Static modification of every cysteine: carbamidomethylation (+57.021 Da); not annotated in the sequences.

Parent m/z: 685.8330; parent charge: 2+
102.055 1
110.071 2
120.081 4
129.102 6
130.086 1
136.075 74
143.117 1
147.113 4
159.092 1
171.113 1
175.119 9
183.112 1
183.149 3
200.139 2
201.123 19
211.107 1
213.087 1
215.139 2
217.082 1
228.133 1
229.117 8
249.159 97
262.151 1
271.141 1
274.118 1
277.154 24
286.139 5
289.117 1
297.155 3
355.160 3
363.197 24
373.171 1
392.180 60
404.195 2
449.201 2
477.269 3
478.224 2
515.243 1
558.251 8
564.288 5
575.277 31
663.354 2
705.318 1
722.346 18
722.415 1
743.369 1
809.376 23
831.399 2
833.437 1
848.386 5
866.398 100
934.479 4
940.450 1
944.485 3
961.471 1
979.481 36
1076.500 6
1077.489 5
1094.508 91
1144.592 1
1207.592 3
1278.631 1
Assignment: YIDIGSFPDTSR [0.99]
Chemical formula: C61H91N15O21; Precursor mass error: +0.0 ppm; Matched intensity: 91%; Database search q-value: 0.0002
Marked peaks: y1 = 175.119 | y2 = 262.151 | y3 = 363.197 | y4 = 478.224 | y5 = 575.277 | y6 = 722.346 | y7 = 809.376 | y8 = 866.398 | y9 = 979.481 | y10 = 1094.508 | y11 = 1207.592 | b2 = 277.154 | b3 = 392.180 | y5-NH3 = 558.251 | y6-NH3 = 705.318 | y8-H2O = 848.386 | y9-H2O = 961.471 | y10-H2O = 1076.500 | y10-NH3 = 1077.489 | a2 = 249.159 | int IG-CO = 143.117 | int IG = 171.113 | int ID-CO = 201.123 | int PD = 213.087 | int DT = 217.082 | int ID = 229.117 | int DIG = 286.139 | int DIGS = 373.171 | imm F = 120.081 | imm Y = 136.075

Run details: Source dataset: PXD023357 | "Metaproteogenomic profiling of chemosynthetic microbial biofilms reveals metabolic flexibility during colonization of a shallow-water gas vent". Conditions of this sample: organism: microbial mat metagenome (Epsilon- and Gammaproteobacteria); material: filamentous microbial biofilm; setting: shallow-water marine gas vent, about 3 m depth; extract: total protein, Laemmli buffer and urea, in-gel trypsin digest; method: label-free nanoLC-MS/MS, C18, Q Exactive HF, data-dependent acquisition. Protease: trypsin.